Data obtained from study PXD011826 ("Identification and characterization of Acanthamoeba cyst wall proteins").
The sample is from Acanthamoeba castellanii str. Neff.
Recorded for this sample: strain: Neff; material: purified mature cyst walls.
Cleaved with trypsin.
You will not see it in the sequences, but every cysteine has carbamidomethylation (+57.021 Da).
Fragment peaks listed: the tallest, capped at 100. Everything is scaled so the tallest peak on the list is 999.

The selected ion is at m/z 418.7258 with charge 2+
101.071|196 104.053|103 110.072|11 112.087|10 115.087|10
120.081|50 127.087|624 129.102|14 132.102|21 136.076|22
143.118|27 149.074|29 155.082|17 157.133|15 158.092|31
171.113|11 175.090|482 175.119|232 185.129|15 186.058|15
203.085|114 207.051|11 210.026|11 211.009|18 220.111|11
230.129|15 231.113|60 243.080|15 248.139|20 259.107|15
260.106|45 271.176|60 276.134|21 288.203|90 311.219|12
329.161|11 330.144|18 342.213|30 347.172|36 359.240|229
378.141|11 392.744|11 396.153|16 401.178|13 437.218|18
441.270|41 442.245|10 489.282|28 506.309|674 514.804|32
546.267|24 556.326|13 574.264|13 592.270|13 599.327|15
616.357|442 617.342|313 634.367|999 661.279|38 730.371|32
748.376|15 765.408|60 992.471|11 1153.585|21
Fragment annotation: 101.07 -> Imm-Q | 104.05 -> Imm-M | 112.09 -> Imm-R-NH3 | 120.08 -> Imm-F | 157.13 -> int(AL-CO) | 158.09 -> y1-NH3 | 175.09 -> a2 | 175.12 -> y1 | 185.13 -> int(AL) | 203.09 -> b2 | 248.14 -> int(QF-CO) | 260.11 -> int(MQ) | 271.18 -> y2-NH3 | 276.13 -> int(QF) | 288.20 -> y2 | 342.21 -> y3-NH3 | 347.17 -> int(QFA) | 359.24 -> y3 | 489.28 -> y4-NH3 | 506.31 -> y4 | 617.34 -> y5-NH3 | 634.37 -> y5 | 748.38 -> y6-NH3 | 765.41 -> y6
Likeliest peptide: AMQFALR
Assignment confidence: 99%
Also possible: none
PTMs: none | Calculated mass: 835.4374 Da | Intensity explained: 69% | Cleavages seen: 6 of 6 | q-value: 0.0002 | Order taken from the database: none